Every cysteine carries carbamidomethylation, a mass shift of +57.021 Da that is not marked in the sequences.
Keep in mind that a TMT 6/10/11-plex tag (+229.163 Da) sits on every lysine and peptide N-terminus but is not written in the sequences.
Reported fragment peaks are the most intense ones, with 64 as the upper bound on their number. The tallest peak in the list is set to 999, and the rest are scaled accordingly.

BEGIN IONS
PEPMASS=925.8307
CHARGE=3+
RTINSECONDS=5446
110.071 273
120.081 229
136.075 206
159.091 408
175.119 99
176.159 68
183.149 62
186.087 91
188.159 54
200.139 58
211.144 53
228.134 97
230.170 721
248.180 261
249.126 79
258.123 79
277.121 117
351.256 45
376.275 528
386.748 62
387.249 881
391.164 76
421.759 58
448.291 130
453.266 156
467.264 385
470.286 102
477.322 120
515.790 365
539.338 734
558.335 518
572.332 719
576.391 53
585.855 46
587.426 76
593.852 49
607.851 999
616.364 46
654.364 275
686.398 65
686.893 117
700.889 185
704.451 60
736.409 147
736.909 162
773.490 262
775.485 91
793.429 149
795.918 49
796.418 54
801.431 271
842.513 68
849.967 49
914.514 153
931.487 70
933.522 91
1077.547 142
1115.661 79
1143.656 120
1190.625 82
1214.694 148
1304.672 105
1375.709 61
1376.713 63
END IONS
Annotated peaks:
376.275,y1
539.338,y2
654.364,y3
801.431,y4
914.514,y5
1077.547,y6
1190.625,y7
1304.672,y8
1375.709,y9
587.426,b1
773.490,b3
387.249,b3 2+
933.522,b4
467.264,b4 2+
515.790,b5 2+
1143.656,b6
572.332,b6 2+
1214.694,b7
607.851,b7 2+
700.889,b8 2+
736.409,b9 2+
793.429,b10 2+
849.967,b11 2+
931.487,b12 2+
1115.661,a6
183.149,internal PI-CO
186.087,internal AN
200.139,internal NL-CO
211.144,internal PI
228.134,internal NL
249.126,internal LM[+31.9898]-CO
258.123,internal AW
277.121,internal LM[+31.9898]
391.164,internal NLM[+31.9898]
120.081,immonium F
136.075,immonium Y
159.091,immonium W
230.170,whole tag
736.909,b9 2+ M+1
1376.713,y9 M+1
Peptide: KADCPIAWANLM[+31.9898]LFDYK
P(correct): 90%
Mods: dioxidation on M12 | Calculated monoisotopic mass: 2774.4744 Da | Explained intensity: 78% | Bond coverage: 15 of 16 | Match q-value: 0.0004 | Observed mass: 2774.470 Da | Order taken from the database: A2-D3

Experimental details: Taxon: Mus musculus. The proteins had been digested by trypsin. Run on Q Exactive Plus, fragmented with HCD.